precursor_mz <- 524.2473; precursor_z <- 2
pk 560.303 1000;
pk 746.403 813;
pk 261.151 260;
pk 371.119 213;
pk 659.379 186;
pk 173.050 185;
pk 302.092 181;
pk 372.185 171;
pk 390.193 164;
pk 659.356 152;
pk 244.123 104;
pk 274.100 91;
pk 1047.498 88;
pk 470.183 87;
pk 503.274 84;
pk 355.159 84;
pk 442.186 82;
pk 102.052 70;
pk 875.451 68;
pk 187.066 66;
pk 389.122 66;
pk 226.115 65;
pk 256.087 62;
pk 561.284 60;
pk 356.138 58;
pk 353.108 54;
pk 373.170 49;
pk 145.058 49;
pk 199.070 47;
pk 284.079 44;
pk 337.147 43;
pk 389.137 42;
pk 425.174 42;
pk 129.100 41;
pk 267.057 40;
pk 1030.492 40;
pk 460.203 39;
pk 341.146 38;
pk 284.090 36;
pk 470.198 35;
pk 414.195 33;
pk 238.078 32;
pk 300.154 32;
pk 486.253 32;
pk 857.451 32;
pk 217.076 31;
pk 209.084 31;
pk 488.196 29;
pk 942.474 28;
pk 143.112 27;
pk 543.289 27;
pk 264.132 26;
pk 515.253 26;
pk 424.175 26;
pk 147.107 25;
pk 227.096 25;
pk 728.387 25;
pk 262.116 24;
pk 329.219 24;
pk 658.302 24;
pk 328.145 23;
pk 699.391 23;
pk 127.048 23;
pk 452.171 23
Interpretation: DGESVGIENK
Confidence: uncertain
Could also be: DGESVGLENK (uncertain)
Measured neutral mass: 1046.480 Da
What each peak is under the best match: a2 at 145.06 | y2 at 261.15 | a3 at 274.10 | b3-H2O at 284.09 | internal GIE at 300.15 | b4-H2O at 371.12 | y3-H2O at 372.19 | y3-NH3 at 373.17 | b4 at 389.14 | y3 at 390.19 | internal GIEN at 414.20 | a5 at 460.20 | b5-H2O at 470.18 | y4-NH3 at 486.25 | b5 at 488.20 | y4 at 503.27 | precursor-H2O++ at 515.25 | y5 at 560.30 | b7 at 658.30 | y6 at 659.38 | y7-H2O at 728.39 | y7 at 746.40 | y8-H2O at 857.45 | y8 at 875.45 | precursor at 1047.50

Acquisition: The sample: organism: Helicobacter pylori. Proteolysis: trypsin.